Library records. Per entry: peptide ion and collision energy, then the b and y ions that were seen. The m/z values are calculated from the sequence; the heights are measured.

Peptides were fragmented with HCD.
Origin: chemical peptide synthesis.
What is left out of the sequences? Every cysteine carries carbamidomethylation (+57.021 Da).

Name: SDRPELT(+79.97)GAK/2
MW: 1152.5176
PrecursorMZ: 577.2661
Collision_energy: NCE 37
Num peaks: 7
147.11 999 y1
203.07 100 b2
218.15 330 y2
275.17 280 y3
359.17 470 b3
585.26 539 b5
698.35 230 b6

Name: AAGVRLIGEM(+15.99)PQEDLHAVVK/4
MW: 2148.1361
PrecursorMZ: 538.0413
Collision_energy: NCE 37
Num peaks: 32
143.08 769 b2
147.11 819 y1
173.13 90 y3^2
200.10 170 b3
228.14 30 b5^2
246.18 659 y2
261.16 60 y7^3
277.18 180 y5^2
299.17 30 b4
333.72 250 y6^2
345.25 270 y3
379.21 160 y10^3
391.23 60 y7^2
416.29 539 y4
434.26 40 b9^2
455.27 320 b5
455.75 30 y8^2
519.78 120 y9^2
527.94 80 y14^3
553.35 430 y5
568.31 989 y10^2
641.83 40 y11^2
666.43 230 y6
681.44 310 b7
738.46 320 b8
781.46 490 y7
867.50 999 b9
910.50 609 y8
1014.54 110 b10
1038.56 220 y9
1039.56 130 y19^2
1135.61 509 y10

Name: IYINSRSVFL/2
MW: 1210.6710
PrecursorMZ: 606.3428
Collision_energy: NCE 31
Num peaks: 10
132.10 60 y1
277.15 390 b2
279.17 170 y2
708.40 110 y6
822.45 619 y7
834.45 60 b7
933.52 290 b8
935.53 999 y8
1080.58 70 b9
1098.59 310 y9

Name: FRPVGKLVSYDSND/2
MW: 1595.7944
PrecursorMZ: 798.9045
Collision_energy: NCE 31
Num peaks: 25
248.09 340 y2
304.18 729 b2
335.12 240 y3
399.75 60 b7^2
449.29 130 b8^2
450.15 120 y4
492.80 90 b9^2
500.30 210 b4
557.32 160 b5
574.33 270 b10^2
613.21 80 y5
631.85 929 b11^2
675.36 200 b12^2
685.41 480 b6
700.24 150 y6
732.39 410 b13^2
798.50 569 b7
897.57 999 b8
912.39 50 y8
984.60 320 b9
1097.51 90 y10
1147.66 180 b10
1262.69 370 b11
1293.63 200 y12
1349.72 130 b12

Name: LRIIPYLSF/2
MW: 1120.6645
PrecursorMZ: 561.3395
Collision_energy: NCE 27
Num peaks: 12
166.09 420 y1
253.12 799 y2
297.21 90 b5^2
366.20 40 y3
378.74 30 b6^2
435.28 120 b7^2
478.80 150 b8^2
496.36 320 b4
626.32 140 y5
756.48 689 b6
869.56 999 b7
956.59 350 b8

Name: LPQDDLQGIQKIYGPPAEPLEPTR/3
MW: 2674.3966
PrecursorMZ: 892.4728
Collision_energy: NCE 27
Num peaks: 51
175.12 30 y1
211.14 110 b2
339.20 50 b3
356.70 30 y6^2
373.22 240 y3
454.23 70 b4
502.26 40 y4
505.27 70 y9^2
553.80 999 y10^2
569.26 180 b5
582.31 110 y11^2
615.35 10 y5
618.83 160 b11^2
663.84 40 y12^2
675.37 250 b12^2
682.34 80 b6
712.40 470 y6
720.38 20 y13^2
756.91 130 b13^2
784.43 90 y14^2
785.42 90 b14^2
810.40 150 b7
833.94 20 b15^2
841.44 100 y7
848.46 90 y15^2
867.42 170 b8
905.00 30 y16^2
912.48 70 y8
917.99 20 b17^2
933.51 170 y17^2
980.50 190 b9
982.51 80 b18^2
997.54 90 y18^2
1009.53 380 y9
1054.08 90 y19^2
1087.58 10 b20^2
1106.58 549 y10
1108.56 220 b10
1111.59 80 y20^2
1152.10 20 b21^2
1163.61 769 y11
1169.11 160 y21^2
1233.14 120 y22^2
1236.66 70 b11
1281.66 30 y23^2
1326.67 589 y12
1349.74 40 b12
1439.75 130 y13
1512.81 50 b13
1567.85 20 y14
1569.83 120 b14

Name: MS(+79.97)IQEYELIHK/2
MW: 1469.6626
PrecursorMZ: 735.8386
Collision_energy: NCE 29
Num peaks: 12
147.11 260 y1
284.17 569 y2
299.05 80 b2
397.26 190 y3
510.34 240 y4
530.28 100 y8^2
586.82 80 y9^2
639.38 260 y5
802.45 649 y6
931.49 999 y7
1059.55 869 y8
1172.63 70 y9

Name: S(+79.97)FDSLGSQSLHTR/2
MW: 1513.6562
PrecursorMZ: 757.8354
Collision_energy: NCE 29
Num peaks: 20
175.12 50 y1
276.17 120 y2
315.07 40 b2
413.23 200 y3
430.10 50 b3
443.23 50 y8^2
499.77 60 y9^2
517.13 90 b4
526.31 50 y4
543.29 280 y10^2
600.80 150 y11^2
613.34 180 y5
674.34 70 y12^2
741.40 140 y6
828.43 210 y7
885.45 999 y8
998.54 200 y9
1085.57 290 y10
1200.60 90 y11
1239.50 20 b11

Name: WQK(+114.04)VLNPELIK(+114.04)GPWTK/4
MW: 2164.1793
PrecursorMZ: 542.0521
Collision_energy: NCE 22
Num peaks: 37
147.11 30 y1
248.16 30 y2
266.15 30 y4^2
294.66 20 y5^2
315.15 60 b2
315.18 30 y7^3
328.68 40 b4^2
385.22 110 b5^2
415.73 120 y6^2
428.24 310 y10^3
442.24 170 b6^2
466.26 70 y11^3
472.27 40 y7^2
503.95 20 y12^3
526.63 50 b11^3
528.81 80 y8^2
531.29 120 y4
545.64 20 b12^3
555.29 70 b8^2
557.28 20 b3
588.31 260 y5
593.33 30 y9^2
611.83 70 b9^2
617.69 100 y14^3
641.86 999 y10^2
656.35 80 b4
660.37 30 y15^3
668.37 40 b10^2
698.88 270 y11^2
755.42 110 y12^2
769.44 70 b5
789.44 10 b11^2
804.96 10 y13^2
830.45 80 y6
883.48 110 b6
943.54 20 y7
1056.62 20 y8